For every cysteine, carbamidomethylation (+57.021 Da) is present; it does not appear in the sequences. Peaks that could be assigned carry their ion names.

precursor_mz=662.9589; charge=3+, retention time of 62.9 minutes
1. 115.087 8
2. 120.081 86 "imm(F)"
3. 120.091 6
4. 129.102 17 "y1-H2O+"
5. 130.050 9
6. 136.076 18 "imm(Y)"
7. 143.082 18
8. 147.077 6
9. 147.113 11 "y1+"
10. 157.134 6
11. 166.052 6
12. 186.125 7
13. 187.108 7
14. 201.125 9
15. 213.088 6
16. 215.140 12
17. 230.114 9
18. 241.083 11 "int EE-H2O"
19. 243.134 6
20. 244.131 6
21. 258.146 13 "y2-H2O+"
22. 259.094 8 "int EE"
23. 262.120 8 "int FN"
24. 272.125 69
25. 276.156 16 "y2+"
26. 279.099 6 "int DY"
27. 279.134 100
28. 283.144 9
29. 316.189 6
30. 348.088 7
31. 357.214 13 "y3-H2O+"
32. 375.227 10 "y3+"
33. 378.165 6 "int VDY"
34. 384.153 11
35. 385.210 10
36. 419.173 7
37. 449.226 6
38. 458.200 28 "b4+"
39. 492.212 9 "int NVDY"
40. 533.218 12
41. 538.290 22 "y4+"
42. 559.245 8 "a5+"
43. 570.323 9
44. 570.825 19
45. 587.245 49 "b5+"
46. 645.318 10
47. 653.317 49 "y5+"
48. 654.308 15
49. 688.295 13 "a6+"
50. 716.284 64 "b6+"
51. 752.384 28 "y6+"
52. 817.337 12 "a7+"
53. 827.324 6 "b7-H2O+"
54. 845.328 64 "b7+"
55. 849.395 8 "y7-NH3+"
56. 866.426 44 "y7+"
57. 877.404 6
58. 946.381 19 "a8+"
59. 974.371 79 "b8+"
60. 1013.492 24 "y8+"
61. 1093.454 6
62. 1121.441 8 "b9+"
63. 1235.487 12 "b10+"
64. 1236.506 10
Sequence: RGEDEEEEFNVDYVEK, high, 99%
Precursor error: +2.9 ppm
Backbone bonds with an ion: 12 of 15
Protein match: 10-formyltetrahydrofolate dehydrogenase (aldh1l1, E3NZ06)
Measured neutral mass: 1985.855 Da
Peptide ends: one end was not made by the enzyme
Residues whose order the peaks leave open: R1-D4

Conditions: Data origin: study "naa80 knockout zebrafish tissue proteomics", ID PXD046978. The material is from Danio rerio. Zebrafish carrying CRISPR knockout alleles of naa80, the actin N-terminal acetyltransferase, were used to test whether Naa80 acetylates actins in vivo. Skeletal muscle, heart and gut from wild-type, heterozygous and homozygous (two allele) adult fish were analysed by shotgun proteomics to read actin N-terminal acetylation status. Conditions of this sample: material: gut; genotype: wild type. Digestion of the proteins employed trypsin. Peptides were fragmented with HCD and the spectra were recorded on Orbitrap Exploris 480.